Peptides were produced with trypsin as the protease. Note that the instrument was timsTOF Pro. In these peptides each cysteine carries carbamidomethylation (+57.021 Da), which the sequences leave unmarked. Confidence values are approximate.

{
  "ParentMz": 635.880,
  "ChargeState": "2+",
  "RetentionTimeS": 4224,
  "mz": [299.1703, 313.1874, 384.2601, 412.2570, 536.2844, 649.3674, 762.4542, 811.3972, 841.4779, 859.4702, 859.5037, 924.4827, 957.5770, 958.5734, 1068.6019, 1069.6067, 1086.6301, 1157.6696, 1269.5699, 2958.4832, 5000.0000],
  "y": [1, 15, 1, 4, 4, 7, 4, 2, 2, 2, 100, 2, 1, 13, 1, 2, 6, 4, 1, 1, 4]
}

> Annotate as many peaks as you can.
y4	536.2844
y5	649.3674
y6	762.4542
y7	859.5037
y8	958.5734
y9	1086.6301
y10	1157.6696
b3	313.1874
b4	412.2570
y9-NH3	1069.6067
a4	384.2601
internal-AQV	299.1703

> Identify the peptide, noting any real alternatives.
IAQVPIIFVDR, probability 99%

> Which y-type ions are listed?
y4, y5, y6, y7, y8, y9 and y10.